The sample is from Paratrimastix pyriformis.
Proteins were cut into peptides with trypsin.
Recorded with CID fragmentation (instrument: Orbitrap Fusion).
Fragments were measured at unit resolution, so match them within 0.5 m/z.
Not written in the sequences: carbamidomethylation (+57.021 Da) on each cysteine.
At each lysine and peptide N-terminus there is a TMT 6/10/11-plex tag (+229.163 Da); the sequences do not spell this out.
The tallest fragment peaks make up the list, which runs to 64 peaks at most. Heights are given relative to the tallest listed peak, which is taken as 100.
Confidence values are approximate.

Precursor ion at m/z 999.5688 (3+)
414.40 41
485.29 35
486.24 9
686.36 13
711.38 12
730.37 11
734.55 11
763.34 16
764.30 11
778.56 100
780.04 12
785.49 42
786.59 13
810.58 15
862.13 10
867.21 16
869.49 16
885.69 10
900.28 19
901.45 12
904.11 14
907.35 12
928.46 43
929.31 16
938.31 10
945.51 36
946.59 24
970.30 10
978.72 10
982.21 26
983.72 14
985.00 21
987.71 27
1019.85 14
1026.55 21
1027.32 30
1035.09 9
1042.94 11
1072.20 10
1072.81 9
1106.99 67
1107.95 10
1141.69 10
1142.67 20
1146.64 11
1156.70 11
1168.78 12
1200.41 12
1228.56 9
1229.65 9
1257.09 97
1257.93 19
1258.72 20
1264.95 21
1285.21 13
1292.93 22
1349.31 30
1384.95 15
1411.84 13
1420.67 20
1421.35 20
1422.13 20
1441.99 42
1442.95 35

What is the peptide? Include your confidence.
ALAPESFPVGKPAMELDVSLTPLR [0.99]

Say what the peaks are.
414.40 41 b2
485.29 35 b3
486.24 9 none
686.36 13 y6
711.38 12 b5
730.37 11 none
734.55 11 none
763.34 16 none
764.30 11 none
778.56 100 b11(2+)
780.04 12 none
785.49 42 y7
786.59 13 y7 isotope
810.58 15 none
862.13 10 none
867.21 16 none
869.49 16 none
885.69 10 none
900.28 19 y14(2+)
901.45 12 none
904.11 14 none
907.35 12 none
928.46 43 y15(2+) or b14(2+)
929.31 16 none
938.31 10 none
945.51 36 b7
946.59 24 b7 isotope
970.30 10 none
978.72 10 none
982.21 26 none
983.72 14 b15-H2O(2+)
985.00 21 none
987.71 27 none
1019.85 14 none
1026.55 21 y17(2+)
1027.32 30 none
1035.09 9 none
1042.94 11 none
1072.20 10 none
1072.81 9 none
1106.99 67 b17(2+)
1107.95 10 none
1141.69 10 b9
1142.67 20 y10
1146.64 11 none
1156.70 11 none
1168.78 12 none
1200.41 12 none
1228.56 9 none
1229.65 9 none
1257.09 97 y21(2+)
1257.93 19 none
1258.72 20 none
1264.95 21 none
1285.21 13 none
1292.93 22 none
1349.31 30 none
1384.95 15 none
1411.84 13 b23(2+)
1420.67 20 none
1421.35 20 none
1422.13 20 none
1441.99 42 none
1442.95 35 none